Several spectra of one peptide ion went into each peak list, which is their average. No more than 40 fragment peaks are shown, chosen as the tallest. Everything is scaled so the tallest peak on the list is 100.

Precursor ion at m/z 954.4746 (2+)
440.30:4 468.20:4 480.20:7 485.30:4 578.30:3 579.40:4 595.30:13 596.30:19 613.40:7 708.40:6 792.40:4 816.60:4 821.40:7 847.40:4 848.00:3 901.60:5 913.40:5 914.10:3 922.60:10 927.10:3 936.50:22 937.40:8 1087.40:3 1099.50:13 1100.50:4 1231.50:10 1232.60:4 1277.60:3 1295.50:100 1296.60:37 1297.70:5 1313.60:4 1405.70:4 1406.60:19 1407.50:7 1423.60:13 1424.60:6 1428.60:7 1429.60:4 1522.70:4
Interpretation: ITGNVQPVYDLIDDAM[Oxidation]K
Reliability: 99%
Mods: oxidation on M16
Molecular formula: C83H134N20O29S
Theoretical neutral mass: 1906.9346 Da
Bonds covered: 10 of 16
Protein: Cysteine synthase 1 (cys11, O59701)
Location: 249-265
Protein's organism: Schizosaccharomyces pombe
Order not shown by the fragments: I1-T2, G3-N4, P7-V8, D14-K17
Peak identities: [(468.20, "b5-17"), (480.20, "y4"), (485.30, "b5"), (578.30, "y5-17"), (595.30, "y5 or b6-18"), (596.30, "b6-17"), (613.40, "b6"), (708.40, "y6"), (792.40, "b8-17"), (821.40, "y7"), (847.40, "y15^2"), (936.50, "y8"), (937.40, "y8 iso1"), (1087.40, "b10"), (1099.50, "y9"), (1100.50, "y9 iso1"), (1277.60, "y11-18"), (1295.50, "y11"), (1296.60, "y11 iso1"), (1313.60, "b12"), (1405.70, "y12-18"), (1406.60, "y12-17"), (1407.50, "y12-17 iso1"), (1423.60, "y12"), (1424.60, "y12 iso1"), (1428.60, "b13"), (1429.60, "b13 iso1"), (1522.70, "y13")]

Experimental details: The material is from Schizosaccharomyces pombe. Fragmentation mode: CID. Expect fragment mass errors of up to 0.5 m/z.